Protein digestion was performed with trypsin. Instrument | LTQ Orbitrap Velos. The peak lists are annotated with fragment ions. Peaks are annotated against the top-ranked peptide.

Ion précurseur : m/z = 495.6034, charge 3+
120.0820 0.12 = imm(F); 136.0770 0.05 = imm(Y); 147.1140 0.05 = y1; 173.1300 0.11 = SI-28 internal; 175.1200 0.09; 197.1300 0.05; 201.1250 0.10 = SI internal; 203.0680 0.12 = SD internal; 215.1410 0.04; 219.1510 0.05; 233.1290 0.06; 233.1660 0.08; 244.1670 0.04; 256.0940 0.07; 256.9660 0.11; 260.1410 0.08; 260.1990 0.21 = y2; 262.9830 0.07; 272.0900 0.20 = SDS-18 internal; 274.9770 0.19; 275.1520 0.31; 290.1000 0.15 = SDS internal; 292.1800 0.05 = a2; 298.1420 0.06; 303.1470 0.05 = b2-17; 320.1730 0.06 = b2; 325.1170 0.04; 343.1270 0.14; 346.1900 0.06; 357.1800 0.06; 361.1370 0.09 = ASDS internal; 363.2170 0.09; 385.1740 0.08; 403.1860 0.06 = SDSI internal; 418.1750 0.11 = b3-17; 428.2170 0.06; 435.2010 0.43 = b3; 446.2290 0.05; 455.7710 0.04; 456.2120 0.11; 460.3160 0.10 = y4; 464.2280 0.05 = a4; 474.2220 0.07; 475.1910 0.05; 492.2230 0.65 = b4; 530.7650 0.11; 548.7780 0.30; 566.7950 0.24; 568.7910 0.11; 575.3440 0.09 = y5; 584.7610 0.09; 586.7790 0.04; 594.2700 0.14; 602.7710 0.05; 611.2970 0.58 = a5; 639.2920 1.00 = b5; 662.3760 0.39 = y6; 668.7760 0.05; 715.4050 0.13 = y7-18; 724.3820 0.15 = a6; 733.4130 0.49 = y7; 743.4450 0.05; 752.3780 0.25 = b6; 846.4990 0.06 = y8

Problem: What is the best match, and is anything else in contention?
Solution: RYDGFLASDSIIK
Certainty: near certain
Competing matches: none close

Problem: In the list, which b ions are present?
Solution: b2, b3, b4, b5 and b6.

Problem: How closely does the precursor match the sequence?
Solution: Referenced to the computed m/z of 495.5963, the error is +14.3 ppm.

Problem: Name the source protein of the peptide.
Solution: Large ribosomal subunit protein uL1 (MGAL_10B054213, A0A8B6CGB4), residues 276 to 288.